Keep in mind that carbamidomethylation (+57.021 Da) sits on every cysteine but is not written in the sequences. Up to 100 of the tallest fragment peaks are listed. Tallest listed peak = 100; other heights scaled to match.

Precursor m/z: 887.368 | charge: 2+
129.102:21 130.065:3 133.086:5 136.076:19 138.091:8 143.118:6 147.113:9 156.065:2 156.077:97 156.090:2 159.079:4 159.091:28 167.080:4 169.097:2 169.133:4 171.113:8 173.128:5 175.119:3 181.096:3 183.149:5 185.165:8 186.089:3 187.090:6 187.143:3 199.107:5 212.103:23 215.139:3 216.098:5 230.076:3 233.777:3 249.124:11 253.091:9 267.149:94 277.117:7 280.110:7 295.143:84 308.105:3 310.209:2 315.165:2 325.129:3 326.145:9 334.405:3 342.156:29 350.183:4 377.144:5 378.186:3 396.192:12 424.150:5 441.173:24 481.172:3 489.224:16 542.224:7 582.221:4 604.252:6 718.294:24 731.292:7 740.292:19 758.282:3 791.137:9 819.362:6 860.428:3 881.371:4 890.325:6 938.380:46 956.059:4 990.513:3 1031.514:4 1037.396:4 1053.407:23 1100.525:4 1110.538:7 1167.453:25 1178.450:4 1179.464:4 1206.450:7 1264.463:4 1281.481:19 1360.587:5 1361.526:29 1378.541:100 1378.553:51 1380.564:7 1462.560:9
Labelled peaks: 156.08: y_1 | 342.16: y_2 | 489.22: y_3 | 604.25: y_4 | 718.29: y_5 | 938.38: y_7 | 1053.41: y_8 | 1167.45: y_9 | 1281.48: y_10 | 1378.54: y_11 | 295.14: b_2 | 396.19: b_3 | 1264.46: y_10-NH3 | 1361.53: y_11-NH3 | 1462.56: y_12-NH3 | 731.29: y_12-H2O^2 | 267.15: a_2 | 171.11: int. TP-CO | 181.10: int. TP-H2O | 199.11: int. TP | 212.10: int. PN | 230.08: int. ND | 249.12: int. FT | 326.15: int. PNN | 377.14: int. NDF | 441.17: int. PNND | 136.08: immonium Y | 159.09: immonium W
Candidates:
- FFTPNNDGYNDFWH | 0.99
Explained intensity: 70%
Source protein: PKD domain containing protein (Fjoh_1123, A5FKW5)
Taxon: Flavobacterium johnsoniae
Measured neutral mass: 1772.721 Da
Termini: one end was not made by the enzyme
Stretches of unproven order: G8-Y9

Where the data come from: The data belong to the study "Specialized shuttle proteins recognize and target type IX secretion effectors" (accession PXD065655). The sample analysed here came from Flavobacterium johnsoniae. Recorded for this sample: strain: CJ1827 (streptomycin-resistant derivative of ATCC 17061); material: cell lysate; medium: Casitone Yeast Extract (CYE); extract: anti-GFP co-immunoprecipitation after DSSO cross-linking. Protease used: trypsin. Instrument for these spectra: Q Exactive Plus. Charge deconvolution was applied to those fragments whose charge was readable.